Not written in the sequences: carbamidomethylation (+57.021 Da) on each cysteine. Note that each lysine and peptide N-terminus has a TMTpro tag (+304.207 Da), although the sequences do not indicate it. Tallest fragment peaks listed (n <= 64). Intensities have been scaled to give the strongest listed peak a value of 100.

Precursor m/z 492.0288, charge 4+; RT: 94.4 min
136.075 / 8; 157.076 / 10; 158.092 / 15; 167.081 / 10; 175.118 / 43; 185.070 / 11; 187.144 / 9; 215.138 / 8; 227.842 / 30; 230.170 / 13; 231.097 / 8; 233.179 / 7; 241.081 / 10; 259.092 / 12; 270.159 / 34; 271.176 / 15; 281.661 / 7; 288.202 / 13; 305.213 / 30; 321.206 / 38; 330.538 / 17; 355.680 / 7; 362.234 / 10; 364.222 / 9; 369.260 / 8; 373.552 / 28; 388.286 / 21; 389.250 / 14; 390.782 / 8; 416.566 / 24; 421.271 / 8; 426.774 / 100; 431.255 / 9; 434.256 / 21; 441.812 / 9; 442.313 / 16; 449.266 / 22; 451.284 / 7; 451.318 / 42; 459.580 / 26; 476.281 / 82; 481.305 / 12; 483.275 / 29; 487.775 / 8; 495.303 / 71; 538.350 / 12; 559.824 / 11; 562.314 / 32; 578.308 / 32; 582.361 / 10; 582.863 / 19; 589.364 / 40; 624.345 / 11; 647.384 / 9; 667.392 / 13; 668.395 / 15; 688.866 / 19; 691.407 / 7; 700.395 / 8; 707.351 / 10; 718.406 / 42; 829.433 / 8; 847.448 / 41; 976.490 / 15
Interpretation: KN[Deamidated]HEEEISTLR (very high)
Precursor error: +1.9 ppm | Backbone bonds with an ion: 10 of 10 | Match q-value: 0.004 | Organism: Homo sapiens | Observed mass: 1964.086 Da
Assignments: 426.774 is b(2)++, 476.281 is y(4)+, 495.303 is b(3)++, 175.118 is y(1)+, 718.406 is y(6)+, 847.448 is y(7)+, 589.364 is y(5)+, 305.213 is tag ion, 373.552 is b(4)+++, 459.580 is b(6)+++, 416.566 is b(5)+++, 688.866 is b(6)++, 330.538 is b(3)+++, 976.490 is y(8)+, 271.176 is y(2)-NH3+, 158.092 is y(1)-NH3+, 389.250 is y(3)+, 288.202 is y(2)+, 259.092 is internal EE, 624.345 is b(5)++, 559.824 is b(4)++, 241.081 is internal EE-H2O, 187.144 is internal TL-CO, 231.097 is internal EE-CO, 700.395 is y(6)-H2O+, 369.260 is b(1)++, 215.138 is internal TL, 829.433 is y(7)-H2O+

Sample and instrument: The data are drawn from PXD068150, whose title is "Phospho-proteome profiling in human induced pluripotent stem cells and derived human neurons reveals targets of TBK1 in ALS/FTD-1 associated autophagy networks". Taxonomy: Homo sapiens. Proteins were cut into peptides with trypsin. These are HCD spectra.